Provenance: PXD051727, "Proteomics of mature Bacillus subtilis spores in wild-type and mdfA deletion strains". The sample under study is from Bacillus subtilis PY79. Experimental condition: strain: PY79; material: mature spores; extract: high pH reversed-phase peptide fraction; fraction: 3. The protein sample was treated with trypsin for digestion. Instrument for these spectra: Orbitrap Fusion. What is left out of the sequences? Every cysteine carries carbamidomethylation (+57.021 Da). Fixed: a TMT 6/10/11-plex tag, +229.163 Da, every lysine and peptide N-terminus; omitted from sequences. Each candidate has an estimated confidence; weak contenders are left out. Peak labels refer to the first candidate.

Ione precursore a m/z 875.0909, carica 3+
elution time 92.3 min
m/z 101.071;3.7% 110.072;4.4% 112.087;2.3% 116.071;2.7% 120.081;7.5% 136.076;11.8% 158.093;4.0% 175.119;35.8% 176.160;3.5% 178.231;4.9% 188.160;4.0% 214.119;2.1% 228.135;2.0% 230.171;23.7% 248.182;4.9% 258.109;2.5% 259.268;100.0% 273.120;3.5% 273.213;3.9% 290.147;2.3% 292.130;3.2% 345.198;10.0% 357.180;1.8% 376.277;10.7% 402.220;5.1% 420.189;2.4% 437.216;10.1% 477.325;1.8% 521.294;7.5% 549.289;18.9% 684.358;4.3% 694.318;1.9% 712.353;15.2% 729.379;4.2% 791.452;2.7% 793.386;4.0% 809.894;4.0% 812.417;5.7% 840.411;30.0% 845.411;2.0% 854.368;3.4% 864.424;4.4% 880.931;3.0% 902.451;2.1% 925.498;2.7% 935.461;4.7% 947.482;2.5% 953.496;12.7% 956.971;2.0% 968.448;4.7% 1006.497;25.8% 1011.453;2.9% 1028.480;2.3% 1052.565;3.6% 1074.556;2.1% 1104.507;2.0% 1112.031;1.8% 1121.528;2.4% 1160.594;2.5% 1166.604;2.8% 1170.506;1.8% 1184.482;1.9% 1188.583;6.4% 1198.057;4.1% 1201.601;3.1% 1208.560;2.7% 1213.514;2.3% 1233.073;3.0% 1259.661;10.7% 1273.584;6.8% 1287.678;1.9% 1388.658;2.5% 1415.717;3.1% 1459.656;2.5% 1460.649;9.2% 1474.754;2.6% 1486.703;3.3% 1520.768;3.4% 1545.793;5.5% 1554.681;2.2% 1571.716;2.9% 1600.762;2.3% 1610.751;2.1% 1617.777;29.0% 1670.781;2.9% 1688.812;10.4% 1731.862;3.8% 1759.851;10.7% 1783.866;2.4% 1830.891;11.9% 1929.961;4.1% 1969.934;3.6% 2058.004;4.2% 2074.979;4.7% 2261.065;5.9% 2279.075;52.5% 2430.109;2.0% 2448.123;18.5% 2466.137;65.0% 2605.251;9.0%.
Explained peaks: nothing assigned
Peptide matches: unknown
Measured neutral mass: 2622.251 Da